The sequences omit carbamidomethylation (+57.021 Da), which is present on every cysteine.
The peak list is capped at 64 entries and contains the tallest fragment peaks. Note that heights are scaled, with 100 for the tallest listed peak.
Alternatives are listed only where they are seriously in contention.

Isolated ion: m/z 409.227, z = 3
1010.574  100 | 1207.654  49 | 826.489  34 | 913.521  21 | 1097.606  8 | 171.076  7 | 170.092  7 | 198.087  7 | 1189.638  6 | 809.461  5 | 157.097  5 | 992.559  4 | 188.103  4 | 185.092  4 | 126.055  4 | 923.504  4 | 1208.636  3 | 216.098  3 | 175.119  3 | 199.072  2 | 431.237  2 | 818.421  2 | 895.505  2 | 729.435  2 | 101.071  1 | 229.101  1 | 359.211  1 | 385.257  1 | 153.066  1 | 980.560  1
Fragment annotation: y(9) at 1010.574, y(7) at 826.489, y(8) at 913.521, y(10) at 1097.606, b(2)-H2O at 198.087, y(7)-NH3 at 809.461, int. SP-CO at 157.097, y(9)-H2O at 992.559, a(2) at 188.103, int. SP at 185.092, b(2) at 216.098, y(1) at 175.119, b(2)-NH3 at 199.072, y(8)-H2O at 895.505, y(6) at 729.435, a(1) at 101.071, y(3) at 385.257
Sequence: QSPSPSTRPIR 99%
Molecular formula: C51H88N18O17
Cleavages seen: 7 of 10
Protein: Serine/arginine repetitive matrix protein 1 (SRRM1, Q8IYB3)
Residues: 712-722
Precursor neutral mass: 1224.659 Da

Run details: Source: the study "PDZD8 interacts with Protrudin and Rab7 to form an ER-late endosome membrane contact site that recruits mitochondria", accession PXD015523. Source species: Homo sapiens. Recorded for this sample: strain: HCT116; material: cells; treatment: DSP crosslinking; extract: immunoprecipitation, on-bead tryptic digest. The peptides result from digestion with trypsin. For these measurements the instrument was Q Exactive Plus. Processing: isotope clusters collapsed and converted to charge 1; other peaks left as measured.